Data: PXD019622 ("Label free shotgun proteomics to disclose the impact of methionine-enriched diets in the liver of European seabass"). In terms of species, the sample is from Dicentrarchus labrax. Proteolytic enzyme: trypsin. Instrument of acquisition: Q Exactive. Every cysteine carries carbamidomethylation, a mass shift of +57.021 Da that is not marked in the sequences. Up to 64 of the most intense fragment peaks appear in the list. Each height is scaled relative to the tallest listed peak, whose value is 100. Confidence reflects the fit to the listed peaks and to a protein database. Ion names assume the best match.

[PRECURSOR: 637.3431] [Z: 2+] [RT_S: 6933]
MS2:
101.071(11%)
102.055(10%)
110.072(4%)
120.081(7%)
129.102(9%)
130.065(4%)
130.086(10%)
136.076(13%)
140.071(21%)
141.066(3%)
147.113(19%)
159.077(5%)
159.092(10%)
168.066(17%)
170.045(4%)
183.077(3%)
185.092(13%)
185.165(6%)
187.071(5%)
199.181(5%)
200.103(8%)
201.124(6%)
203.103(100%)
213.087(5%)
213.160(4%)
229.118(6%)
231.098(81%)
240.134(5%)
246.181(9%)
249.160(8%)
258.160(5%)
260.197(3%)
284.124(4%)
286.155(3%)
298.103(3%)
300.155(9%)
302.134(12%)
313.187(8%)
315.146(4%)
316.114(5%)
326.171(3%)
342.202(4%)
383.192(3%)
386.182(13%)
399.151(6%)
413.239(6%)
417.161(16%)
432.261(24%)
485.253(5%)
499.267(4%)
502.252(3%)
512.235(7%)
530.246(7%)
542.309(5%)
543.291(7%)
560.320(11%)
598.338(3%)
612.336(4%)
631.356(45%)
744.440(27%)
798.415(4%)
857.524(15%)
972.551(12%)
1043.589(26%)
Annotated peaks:
147.113: y1
246.181: y2
432.261: y3
560.320: y4
631.356: y5
744.440: y6
857.524: y7
972.551: y8
1043.589: y9
231.098: b2
302.134: b3
417.161: b4
530.246: b5
129.102: y1-H2O
130.086: y1-NH3
542.309: y4-H2O
543.291: y4-NH3
213.087: b2-H2O
284.124: b3-H2O
399.151: b4-H2O
512.235: b5-H2O
203.103: a2
502.252: a5
159.077: int(AD-CO)
187.071: int(AD)
200.103: int(AQ)
201.124: int(DL-CO)
229.118: int(DL)
258.160: int(WV-CO)
286.155: int(WV)
298.103: int(EAD-H2O)
300.155: int(ADL)
313.187: int(IAQ)
315.146: int(QW)
316.114: int(EAD)
342.202: int(DLI)
386.182: int(AQW)
413.239: int(ADLI)
485.253: int(AQWV)
499.267: int(IAQW)
101.071: imm. Q
102.055: imm. E
159.092: imm. W
Suggested sequence: TEADLIAQWVK (0.99)
PTMs: none; Molecular formula: C58H92N14O18; Precursor error: +0.2 ppm; Matched intensity: 81%; Taxon: Dicentrarchus labrax; Neutral mass: 1272.672 Da; Order not fixed by the main ion series: T1-E2